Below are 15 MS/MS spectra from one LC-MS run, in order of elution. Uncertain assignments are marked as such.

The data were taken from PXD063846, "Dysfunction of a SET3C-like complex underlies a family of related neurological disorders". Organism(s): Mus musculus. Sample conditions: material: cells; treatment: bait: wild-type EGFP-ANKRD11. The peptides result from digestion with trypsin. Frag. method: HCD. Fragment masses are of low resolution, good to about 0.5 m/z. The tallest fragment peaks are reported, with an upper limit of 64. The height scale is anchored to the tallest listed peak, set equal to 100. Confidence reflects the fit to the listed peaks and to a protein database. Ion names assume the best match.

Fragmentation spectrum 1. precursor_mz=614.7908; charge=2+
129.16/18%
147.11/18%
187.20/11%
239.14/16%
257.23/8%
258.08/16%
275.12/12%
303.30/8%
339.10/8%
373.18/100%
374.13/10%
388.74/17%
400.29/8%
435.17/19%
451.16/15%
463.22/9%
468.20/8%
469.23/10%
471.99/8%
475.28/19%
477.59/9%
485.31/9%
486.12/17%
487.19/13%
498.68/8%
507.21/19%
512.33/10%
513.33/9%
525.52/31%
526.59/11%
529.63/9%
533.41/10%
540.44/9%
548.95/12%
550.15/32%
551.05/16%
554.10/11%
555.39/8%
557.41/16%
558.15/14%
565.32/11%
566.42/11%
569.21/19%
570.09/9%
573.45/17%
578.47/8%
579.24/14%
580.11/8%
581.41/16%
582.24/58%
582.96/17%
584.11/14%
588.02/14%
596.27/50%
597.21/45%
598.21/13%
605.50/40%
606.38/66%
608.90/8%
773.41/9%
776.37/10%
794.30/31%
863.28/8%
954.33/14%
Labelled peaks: {"y1": 147.11, "y2-H2O": 257.23, "y2-NH3": 258.08, "y2": 275.12, "y3": 435.17, "b4": 507.21, "p-H2O++": 605.50, "b7-H2O": 776.37, "b7": 794.30, "b8": 954.33}
Leading candidate: H[Carbamidomethyl]PSQSTVC[Carbamidomethyl]QK
Probability correct: 0.25
Runners-up: [Carbamidomethyl]-HPSQSTVC[Carbamidomethyl]QK 0.20
The site of the modification is ambiguous.

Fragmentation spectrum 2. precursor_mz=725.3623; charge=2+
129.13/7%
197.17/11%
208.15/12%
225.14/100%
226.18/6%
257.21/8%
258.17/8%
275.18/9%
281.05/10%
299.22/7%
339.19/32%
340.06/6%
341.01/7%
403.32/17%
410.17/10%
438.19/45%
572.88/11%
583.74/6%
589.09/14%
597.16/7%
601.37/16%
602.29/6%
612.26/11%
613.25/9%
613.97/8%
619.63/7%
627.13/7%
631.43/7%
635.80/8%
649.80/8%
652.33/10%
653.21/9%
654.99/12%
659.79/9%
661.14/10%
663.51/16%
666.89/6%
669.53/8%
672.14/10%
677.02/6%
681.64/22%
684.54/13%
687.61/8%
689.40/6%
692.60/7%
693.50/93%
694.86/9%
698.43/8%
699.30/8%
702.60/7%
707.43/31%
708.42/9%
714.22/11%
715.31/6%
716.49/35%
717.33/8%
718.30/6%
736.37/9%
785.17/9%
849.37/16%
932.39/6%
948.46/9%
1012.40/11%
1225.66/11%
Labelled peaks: {"y1-H2O": 129.13, "a2": 197.17, "b2": 225.14, "y2-H2O": 257.21, "y2": 275.18, "b3": 339.19, "y3": 403.32, "a4": 410.17, "b4": 438.19, "y5": 589.09, "b5": 601.37, "b5 isotope": 602.29, "b11++": 652.33, "b6": 714.22, "b6 isotope": 715.31, "p-H2O++": 716.49, "y6": 736.37, "y7": 849.37, "b8": 932.39, "y8": 1012.40, "y10": 1225.66}
Leading candidate: SHNVYIM[Oxidation]ADKQK
Probability correct: 0.99
Monoisotopic mass: 1448.7082 Da; Organism: Aequorea victoria

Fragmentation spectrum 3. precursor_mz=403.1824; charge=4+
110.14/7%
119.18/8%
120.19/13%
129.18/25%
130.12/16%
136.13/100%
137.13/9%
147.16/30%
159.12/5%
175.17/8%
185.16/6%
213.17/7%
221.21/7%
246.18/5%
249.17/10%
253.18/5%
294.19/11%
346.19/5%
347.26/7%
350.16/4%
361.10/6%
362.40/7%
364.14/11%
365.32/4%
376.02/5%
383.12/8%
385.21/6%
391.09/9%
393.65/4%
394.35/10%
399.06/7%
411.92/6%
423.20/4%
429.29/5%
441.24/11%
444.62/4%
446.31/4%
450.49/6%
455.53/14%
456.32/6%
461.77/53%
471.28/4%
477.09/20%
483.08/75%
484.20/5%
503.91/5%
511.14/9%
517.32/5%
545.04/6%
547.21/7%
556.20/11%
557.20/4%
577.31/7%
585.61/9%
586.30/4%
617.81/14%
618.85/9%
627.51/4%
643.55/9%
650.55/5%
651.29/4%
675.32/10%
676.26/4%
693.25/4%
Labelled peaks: {"H immonium": 110.14, "F immonium": 120.19, "y1-H2O": 129.18, "Y immonium": 136.13, "y1": 147.16, "y2": 294.19, "b3": 376.02, "y3": 441.24, "y11+++": 483.08, "y4": 556.20, "y4 isotope": 557.20, "b9++": 585.61, "y9++": 617.81, "y10++ or y5-H2O": 675.32, "y5": 693.25}
Leading candidate: YPDHM[Oxidation]KQ[Deamidated]HDFFK
Probability correct: 0.95
Monoisotopic mass: 1608.7031 Da; Organism: Aequorea victoria

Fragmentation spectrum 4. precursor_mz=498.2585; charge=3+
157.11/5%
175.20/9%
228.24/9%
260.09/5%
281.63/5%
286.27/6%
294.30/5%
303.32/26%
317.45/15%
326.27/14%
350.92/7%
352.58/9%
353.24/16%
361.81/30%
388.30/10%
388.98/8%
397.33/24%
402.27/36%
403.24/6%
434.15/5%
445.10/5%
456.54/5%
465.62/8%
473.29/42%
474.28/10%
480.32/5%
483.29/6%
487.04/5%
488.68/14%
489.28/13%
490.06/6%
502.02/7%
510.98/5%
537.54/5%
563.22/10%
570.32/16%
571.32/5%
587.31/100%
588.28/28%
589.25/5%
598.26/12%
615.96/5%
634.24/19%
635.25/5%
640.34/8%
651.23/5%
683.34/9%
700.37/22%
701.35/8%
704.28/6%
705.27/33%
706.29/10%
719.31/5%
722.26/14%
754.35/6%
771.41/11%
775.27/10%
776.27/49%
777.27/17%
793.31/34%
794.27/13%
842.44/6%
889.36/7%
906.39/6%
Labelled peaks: {"y1-H2O": 157.11, "y1": 175.20, "y5++": 294.30, "b5++": 326.27, "y6++": 350.92, "b6++": 361.81, "b7-H2O++": 388.30, "b7++": 397.33, "y3": 402.27, "y3 isotope": 403.24, "b3-NH3": 434.15, "y4": 473.29, "y4 isotope": 474.28, "b4-NH3": 563.22, "y5-NH3": 570.32, "y5-NH3 isotope": 571.32, "y5": 587.31, "y5 isotope": 588.28, "b5-NH3": 634.24, "b5-NH3 isotope": 635.25, "b5": 651.23, "y12++ or y6-NH3": 683.34, "y6": 700.37, "y6 isotope": 701.35, "b6-H2O": 704.28, "b6": 722.26, "y7-NH3": 754.35, "y7": 771.41, "b7": 793.31, "b7 isotope": 794.27, "y8": 842.44, "b8-NH3": 889.36, "b8": 906.39}
Leading candidate: QQH[Carbamidomethyl]EAAALNAVQR
Probability correct: 0.60
Runners-up: [Carbamidomethyl]-QQHEAAALNAVQR 0.05
The site of the modification is ambiguous.

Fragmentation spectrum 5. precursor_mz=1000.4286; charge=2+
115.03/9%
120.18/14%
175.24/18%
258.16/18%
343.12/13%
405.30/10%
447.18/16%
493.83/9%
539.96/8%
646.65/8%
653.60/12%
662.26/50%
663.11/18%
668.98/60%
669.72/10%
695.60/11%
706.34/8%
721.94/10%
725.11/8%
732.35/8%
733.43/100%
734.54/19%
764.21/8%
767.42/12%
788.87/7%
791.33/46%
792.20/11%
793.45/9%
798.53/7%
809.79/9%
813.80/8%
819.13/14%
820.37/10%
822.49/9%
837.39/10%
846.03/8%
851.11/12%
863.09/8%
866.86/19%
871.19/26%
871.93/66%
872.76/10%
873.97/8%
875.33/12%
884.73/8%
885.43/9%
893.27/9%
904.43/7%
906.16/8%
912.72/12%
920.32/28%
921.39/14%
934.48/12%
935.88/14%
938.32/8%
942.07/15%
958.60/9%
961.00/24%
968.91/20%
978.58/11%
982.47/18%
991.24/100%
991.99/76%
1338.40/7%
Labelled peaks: {"F immonium": 120.18, "y1": 175.24, "b2": 258.16, "y3-NH3": 343.12, "b3": 405.30, "y4": 447.18, "y6": 662.26, "y11++": 668.98, "y12++": 733.43, "y13-H2O++": 788.87, "y7": 791.33, "y7 isotope": 792.20, "b6": 819.13, "y8": 920.32, "y8 isotope": 921.39, "y15++": 935.88, "p-H2O++": 991.24}
Leading candidate: QEFEERMEEESQSQGR with an M+1 precursor
Probability correct: 0.99
Monoisotopic mass: 1997.8385 Da; Organism: Mus musculus

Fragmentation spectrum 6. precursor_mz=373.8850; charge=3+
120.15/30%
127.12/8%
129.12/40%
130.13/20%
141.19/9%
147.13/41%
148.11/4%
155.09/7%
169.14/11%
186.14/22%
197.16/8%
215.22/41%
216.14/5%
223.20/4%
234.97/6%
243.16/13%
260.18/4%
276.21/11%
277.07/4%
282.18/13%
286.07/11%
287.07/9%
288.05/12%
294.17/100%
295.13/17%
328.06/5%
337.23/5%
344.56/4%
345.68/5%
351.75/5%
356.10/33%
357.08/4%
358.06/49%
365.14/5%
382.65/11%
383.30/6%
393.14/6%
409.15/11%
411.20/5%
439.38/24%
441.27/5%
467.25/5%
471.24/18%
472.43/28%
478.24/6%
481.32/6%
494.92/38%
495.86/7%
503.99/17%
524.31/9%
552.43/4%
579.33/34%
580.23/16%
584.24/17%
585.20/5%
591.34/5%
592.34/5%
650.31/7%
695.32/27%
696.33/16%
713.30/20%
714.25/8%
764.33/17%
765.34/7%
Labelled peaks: {"F immonium": 120.15, "y1-H2O": 129.12, "y1": 147.13, "a2": 215.22, "b2": 243.16, "y2-H2O": 276.21, "y2": 294.17, "b6++ or b3": 356.10, "y6++": 382.65, "y3": 409.15, "y7++": 439.38, "y8-H2O++": 494.92, "y8++": 503.99, "b4-NH3": 524.31, "y5": 579.33, "y5 isotope": 580.23, "y6": 764.33, "y6 isotope": 765.34}
Leading candidate: IELK[Carbamidomethyl]GIDFK
Probability correct: 0.75

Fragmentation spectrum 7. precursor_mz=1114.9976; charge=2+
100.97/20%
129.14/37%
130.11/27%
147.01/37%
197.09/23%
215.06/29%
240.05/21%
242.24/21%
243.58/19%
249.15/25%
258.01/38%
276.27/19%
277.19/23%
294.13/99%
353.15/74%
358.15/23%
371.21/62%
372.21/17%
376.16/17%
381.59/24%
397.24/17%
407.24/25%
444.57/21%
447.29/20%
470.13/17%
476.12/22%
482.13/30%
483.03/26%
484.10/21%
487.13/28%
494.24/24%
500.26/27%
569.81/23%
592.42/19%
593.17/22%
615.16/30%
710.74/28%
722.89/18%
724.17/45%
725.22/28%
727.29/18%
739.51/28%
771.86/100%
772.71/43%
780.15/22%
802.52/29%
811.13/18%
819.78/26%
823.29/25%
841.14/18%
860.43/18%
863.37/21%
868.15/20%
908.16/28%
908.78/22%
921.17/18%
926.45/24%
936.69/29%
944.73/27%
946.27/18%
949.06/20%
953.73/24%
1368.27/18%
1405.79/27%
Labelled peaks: {"y1-H2O": 129.14, "y1": 147.01, "a2": 215.06, "y2-H2O": 276.27, "y2-NH3": 277.19, "y2": 294.13, "b3-H2O": 353.15, "b3": 371.21, "b3 isotope": 372.21, "y3": 407.24, "b4-H2O": 482.13, "y4": 494.24, "b4": 500.26, "b6-H2O": 724.17, "y6": 739.51}
Leading candidate: ELQENQDEIENM[Oxidation]MNSIFK with an M+1 precursor
Probability correct: 0.85
Runners-up: ELQENQDEIENMM[Oxidation]NSIFK with an M+1 precursor 0.05
The site of the modification is ambiguous.
Monoisotopic mass: 2226.9773 Da; Organism: Mus musculus

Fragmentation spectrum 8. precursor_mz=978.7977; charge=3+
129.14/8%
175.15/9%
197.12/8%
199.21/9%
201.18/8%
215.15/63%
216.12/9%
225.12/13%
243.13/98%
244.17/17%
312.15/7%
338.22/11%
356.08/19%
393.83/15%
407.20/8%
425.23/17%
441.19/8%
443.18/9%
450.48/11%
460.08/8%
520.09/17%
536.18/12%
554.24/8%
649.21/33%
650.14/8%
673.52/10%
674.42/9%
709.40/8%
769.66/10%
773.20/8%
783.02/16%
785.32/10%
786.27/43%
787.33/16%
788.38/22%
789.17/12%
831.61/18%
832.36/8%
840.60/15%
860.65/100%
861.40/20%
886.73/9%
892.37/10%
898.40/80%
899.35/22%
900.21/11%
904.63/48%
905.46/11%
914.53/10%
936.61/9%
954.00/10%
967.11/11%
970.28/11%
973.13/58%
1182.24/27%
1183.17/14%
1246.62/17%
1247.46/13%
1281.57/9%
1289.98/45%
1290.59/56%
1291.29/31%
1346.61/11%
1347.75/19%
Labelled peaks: {"y1": 175.15, "a2": 215.15, "b2-H2O or y3++": 225.12, "b2": 243.13, "b3-H2O": 338.22, "b3": 356.08, "y6++": 393.83, "b4-H2O": 425.23, "b4": 443.18, "y7++": 450.48, "y4": 520.09, "y9++": 536.18, "b5-H2O": 554.24, "y5": 649.21, "y5 isotope": 650.14, "y12++": 709.40, "y20+++": 769.66, "y13++": 783.02, "y6": 786.27, "y6 isotope": 787.33, "y21+++": 788.38, "y22+++ or y14-H2O++": 831.61, "y14++": 840.60, "y23+++": 860.65, "y24+++": 898.40, "y15++": 904.63, "b9": 914.53, "y16++": 954.00, "y8": 970.28, "p-H2O+++": 973.13, "y21++": 1182.24, "y22++": 1246.62, "y23++": 1289.98, "y11 or y24++": 1346.61}
Leading candidate: ELISEGADVNVKDFAGW[Dioxidation]TALHEAC[Carbamidomethyl]NR
Probability correct: 0.70

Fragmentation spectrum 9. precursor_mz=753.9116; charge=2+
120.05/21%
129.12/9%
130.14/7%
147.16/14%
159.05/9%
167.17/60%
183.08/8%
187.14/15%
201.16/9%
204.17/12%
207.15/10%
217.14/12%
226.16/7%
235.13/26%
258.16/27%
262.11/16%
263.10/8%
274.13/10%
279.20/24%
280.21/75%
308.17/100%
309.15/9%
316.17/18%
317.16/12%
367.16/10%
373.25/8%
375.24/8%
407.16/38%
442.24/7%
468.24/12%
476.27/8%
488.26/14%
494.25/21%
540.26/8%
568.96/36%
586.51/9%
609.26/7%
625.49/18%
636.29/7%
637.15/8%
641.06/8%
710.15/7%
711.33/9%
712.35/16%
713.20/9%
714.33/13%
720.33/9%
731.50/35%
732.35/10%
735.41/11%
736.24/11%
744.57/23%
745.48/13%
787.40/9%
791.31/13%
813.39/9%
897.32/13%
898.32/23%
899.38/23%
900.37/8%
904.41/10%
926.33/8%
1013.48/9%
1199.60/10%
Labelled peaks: {"y1-H2O": 129.12, "y1": 147.16, "a1": 167.17, "y2": 262.11, "a2": 280.21, "b2": 308.17, "y3": 375.24, "b3": 407.16, "b4-H2O": 476.27, "y4": 488.26, "b4": 494.25, "b6": 720.33, "y7": 787.40, "b7": 791.31, "b8": 904.41, "y9": 1013.48, "y11": 1199.60}
Leading candidate: [Carbamidomethyl]-HLVSPEALDLLDK
Probability correct: 0.45
Runners-up: H[Carbamidomethyl]LVSPEALDLLDK 0.20
The site of the modification is ambiguous.

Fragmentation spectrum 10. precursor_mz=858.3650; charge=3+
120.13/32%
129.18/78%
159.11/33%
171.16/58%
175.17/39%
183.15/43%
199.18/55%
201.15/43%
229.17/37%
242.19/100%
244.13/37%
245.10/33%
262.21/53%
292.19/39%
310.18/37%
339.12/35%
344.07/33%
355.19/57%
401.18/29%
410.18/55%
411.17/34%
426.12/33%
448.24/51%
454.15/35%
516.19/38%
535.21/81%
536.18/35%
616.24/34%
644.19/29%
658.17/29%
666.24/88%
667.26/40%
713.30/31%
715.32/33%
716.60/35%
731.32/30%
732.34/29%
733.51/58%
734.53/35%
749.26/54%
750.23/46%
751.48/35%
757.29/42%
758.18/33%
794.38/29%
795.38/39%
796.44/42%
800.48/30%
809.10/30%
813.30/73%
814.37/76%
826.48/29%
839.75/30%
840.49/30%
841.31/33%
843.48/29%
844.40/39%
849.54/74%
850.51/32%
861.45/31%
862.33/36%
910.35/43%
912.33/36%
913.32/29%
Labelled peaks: {"b2": 159.11, "y1": 175.17, "y4": 448.24, "y5": 535.21, "y5 isotope": 536.18, "y6": 666.24, "y6 isotope": 667.26, "y13++": 733.51, "y7": 813.30, "y15++": 862.33, "y8": 912.33}
Leading candidate: GTSLMEDDEEPIVEDVM[Oxidation]MSSEGR with an M+1 precursor
Probability correct: 0.80
Runners-up: GTSLMEDDEEPIVEDVMM[Oxidation]SSEGR with an M+1 precursor 0.05
The site of the modification is ambiguous.
Organism: Mus musculus

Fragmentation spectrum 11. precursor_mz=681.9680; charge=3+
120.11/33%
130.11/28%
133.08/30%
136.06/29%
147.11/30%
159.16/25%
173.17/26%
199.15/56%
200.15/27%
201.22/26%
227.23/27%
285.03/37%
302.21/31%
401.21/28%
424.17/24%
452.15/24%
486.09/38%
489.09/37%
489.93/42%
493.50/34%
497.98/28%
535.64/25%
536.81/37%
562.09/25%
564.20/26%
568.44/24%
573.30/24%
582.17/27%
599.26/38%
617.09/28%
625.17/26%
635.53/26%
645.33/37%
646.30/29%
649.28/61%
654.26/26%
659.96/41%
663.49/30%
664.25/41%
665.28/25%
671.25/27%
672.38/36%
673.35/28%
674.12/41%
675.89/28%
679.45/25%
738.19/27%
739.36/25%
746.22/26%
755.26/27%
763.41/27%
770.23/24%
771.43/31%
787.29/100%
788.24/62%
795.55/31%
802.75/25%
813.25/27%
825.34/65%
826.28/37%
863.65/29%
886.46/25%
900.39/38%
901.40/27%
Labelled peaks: {"y1": 147.11, "b2": 302.21, "b4 or b9++": 486.09, "y9++": 536.81, "b6": 674.12, "p-H2O+++": 675.89, "y6": 738.19, "b7": 787.29, "b7 isotope": 788.24, "y7": 825.34, "y7 isotope": 826.28, "b8": 900.39, "b8 isotope": 901.40}
Leading candidate: WDPSGMLLASC[Carbamidomethyl]SDDM[Oxidation]TLK with an M+1 precursor
Probability correct: 0.99
Monoisotopic mass: 2041.8795 Da; Organism: Mus musculus

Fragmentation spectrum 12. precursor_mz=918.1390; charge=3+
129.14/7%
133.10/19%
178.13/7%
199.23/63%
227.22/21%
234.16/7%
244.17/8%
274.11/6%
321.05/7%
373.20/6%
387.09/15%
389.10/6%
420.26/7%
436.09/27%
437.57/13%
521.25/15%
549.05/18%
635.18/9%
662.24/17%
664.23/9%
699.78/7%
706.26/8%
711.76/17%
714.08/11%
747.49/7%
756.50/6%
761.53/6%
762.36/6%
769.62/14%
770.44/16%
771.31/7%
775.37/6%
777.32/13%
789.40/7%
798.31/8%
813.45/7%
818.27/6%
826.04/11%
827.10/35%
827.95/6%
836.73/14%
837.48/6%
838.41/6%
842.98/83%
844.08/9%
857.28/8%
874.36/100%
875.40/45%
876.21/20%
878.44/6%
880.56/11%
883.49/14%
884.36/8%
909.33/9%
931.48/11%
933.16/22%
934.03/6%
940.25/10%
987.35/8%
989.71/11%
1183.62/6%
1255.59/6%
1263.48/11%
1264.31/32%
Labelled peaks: {"y1-H2O": 129.14, "a2": 199.23, "b2": 227.22, "y2": 234.16, "b4++": 274.11, "b3": 387.09, "y8++": 389.10, "y4": 420.26, "y5": 521.25, "y6": 635.18, "b5": 662.24, "y7": 706.26, "y13++": 711.76, "y14++": 769.62, "b6": 775.37, "y8": 777.32, "y21+++": 789.40, "y15++": 826.04, "b13++": 827.10, "y22+++": 842.98, "y9-NH3": 857.28, "y9": 874.36, "y23+++": 880.56, "b14++": 883.49, "b15-NH3++ or b15-H2O++": 931.48, "y17++": 933.16, "b15++": 940.25, "y10": 987.35, "y18++": 989.71, "y21++": 1183.62, "y22++": 1263.48}
Leading candidate: LIC[Carbamidomethyl]C[Carbamidomethyl]DILDVLDK[Carbamidomethyl]HLIPAANTGESK
Probability correct: 0.45
Runners-up: LIC[Carbamidomethyl]C[Carbamidomethyl]DILDVLDKH[Carbamidomethyl]LIPAANTGESK 0.25
The site of the modification is ambiguous.

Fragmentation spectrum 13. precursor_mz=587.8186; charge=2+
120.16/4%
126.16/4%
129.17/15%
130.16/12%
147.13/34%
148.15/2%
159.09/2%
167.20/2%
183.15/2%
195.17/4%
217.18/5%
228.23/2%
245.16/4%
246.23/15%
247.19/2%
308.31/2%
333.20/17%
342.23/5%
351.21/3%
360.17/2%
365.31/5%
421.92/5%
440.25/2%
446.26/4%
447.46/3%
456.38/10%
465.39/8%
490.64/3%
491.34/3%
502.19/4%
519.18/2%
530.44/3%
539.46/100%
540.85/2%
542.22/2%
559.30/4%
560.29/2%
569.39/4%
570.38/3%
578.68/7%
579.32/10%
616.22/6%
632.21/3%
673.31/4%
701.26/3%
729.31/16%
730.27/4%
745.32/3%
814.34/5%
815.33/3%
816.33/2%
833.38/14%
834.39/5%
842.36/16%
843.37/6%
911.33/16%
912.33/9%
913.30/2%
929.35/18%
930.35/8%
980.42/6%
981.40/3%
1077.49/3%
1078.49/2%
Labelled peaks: {"F immonium": 120.16, "y1-H2O": 129.17, "y1": 147.13, "a2": 167.20, "b2": 195.17, "y2-H2O": 228.23, "y2": 246.23, "y3": 333.20, "b3": 342.23, "y4": 446.26, "b4": 502.19, "y9++": 539.46, "y5": 559.30, "b5": 616.22, "y6": 673.31, "b6": 729.31, "b6 isotope": 730.27, "y7": 833.38, "y7 isotope": 834.39, "b7": 842.36, "b7 isotope": 843.37, "b8-H2O": 911.33, "b8-H2O isotope": 912.33, "b8": 929.35, "b8 isotope": 930.35, "y8": 980.42, "y8 isotope": 981.40, "y9": 1077.49, "y9 isotope": 1078.49}
Leading candidate: PPFC[Carbamidomethyl]NLLSVK
Probability correct: 0.99
Monoisotopic mass: 1173.6216 Da; Organism: Mus musculus

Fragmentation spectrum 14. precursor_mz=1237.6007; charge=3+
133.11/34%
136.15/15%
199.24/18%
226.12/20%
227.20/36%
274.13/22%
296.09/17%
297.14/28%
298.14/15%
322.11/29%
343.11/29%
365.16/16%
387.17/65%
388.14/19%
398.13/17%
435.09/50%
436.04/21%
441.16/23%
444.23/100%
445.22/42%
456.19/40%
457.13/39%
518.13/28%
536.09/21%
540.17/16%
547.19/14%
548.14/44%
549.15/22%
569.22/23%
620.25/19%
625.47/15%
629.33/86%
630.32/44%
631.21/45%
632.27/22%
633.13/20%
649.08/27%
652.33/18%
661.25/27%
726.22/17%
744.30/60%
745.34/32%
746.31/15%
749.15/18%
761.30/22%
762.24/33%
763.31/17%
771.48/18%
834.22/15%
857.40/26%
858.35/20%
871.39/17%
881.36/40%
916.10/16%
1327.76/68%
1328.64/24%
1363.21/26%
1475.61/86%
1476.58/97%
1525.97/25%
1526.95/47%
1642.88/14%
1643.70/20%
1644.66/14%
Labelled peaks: {"Y immonium": 136.15, "b2": 227.20, "b4++": 274.13, "b3": 387.17, "b3 isotope": 388.14, "y4": 444.23, "b4": 547.19, "y6": 629.33, "y6 isotope": 630.32, "y7": 744.30, "y7 isotope": 745.34, "b6": 761.30, "y14++": 771.48, "y8": 857.40, "y16++": 871.39, "y23++": 1327.76, "y24++": 1363.21, "y26++": 1475.61, "y15": 1642.88}
Leading candidate: ILC[Carbamidomethyl]C[Carbamidomethyl]ITPQAPQ[Deamidated]C[Carbamidomethyl]YAEYVTYTGSYLLDGKPLSK
Probability correct: 0.75

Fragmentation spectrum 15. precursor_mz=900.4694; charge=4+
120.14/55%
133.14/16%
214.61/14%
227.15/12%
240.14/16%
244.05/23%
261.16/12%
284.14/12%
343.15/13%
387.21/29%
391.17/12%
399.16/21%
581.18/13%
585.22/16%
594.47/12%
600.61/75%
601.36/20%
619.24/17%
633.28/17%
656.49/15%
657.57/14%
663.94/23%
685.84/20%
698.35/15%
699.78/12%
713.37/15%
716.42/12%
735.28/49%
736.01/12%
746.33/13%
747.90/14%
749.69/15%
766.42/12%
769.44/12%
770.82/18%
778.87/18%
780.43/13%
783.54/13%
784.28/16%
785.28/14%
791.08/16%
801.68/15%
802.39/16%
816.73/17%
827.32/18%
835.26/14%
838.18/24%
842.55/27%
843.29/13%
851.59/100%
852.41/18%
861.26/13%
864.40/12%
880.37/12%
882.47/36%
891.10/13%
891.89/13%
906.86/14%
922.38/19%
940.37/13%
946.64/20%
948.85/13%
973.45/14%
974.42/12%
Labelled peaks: {"F immonium": 120.14, "b3-H2O": 240.14, "b4": 387.21, "y11++": 600.61, "b12++": 663.94, "b13++": 713.37, "y7-H2O": 783.54, "y7": 801.68, "b16++": 891.10, "y9": 973.45}
Leading candidate: GSIEIPLRDTDEVIELDFDQLPEGDEVISILK with an M+1 precursor
Probability correct: 0.35